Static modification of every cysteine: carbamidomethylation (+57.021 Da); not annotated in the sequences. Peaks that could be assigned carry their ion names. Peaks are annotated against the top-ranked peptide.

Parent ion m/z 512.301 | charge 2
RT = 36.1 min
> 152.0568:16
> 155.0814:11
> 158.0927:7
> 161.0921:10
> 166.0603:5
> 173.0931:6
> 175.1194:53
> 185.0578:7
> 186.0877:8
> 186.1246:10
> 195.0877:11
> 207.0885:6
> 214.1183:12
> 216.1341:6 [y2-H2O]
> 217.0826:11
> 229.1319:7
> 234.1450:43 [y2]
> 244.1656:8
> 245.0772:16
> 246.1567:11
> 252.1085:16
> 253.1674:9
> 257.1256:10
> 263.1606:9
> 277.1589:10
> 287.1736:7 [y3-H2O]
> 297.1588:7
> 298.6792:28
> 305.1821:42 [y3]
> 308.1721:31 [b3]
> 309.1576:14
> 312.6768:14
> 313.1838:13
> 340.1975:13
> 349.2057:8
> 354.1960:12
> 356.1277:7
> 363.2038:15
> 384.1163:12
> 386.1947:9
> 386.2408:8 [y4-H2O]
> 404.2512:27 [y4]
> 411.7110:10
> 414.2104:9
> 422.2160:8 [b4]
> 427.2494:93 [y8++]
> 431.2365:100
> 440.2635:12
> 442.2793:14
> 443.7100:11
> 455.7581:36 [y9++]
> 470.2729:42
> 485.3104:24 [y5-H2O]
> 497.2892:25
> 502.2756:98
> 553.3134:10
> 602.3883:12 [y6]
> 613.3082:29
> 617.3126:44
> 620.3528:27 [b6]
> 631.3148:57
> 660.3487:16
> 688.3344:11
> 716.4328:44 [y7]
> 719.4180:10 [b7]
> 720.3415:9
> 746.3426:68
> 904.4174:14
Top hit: LGHNVVVASK (confidence 99%)
Modifications: none
Share of listed intensity explained: 30%
Cleavages seen: 7 of 9
Protein match: Uncharacterized protein (SPO0727, Q5LVH4)
Location: 78-87
Residues whose order the peaks leave open: S9-K10

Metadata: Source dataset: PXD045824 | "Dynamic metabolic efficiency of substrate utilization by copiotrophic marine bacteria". The study's record names Alteromonas macleodii and Ruegeria pomeroyi DSS-3. Conditions of this sample: strain: DSS-3; material: cells; medium: acetate. Protease used: trypsin. Instrument of acquisition: Orbitrap Fusion.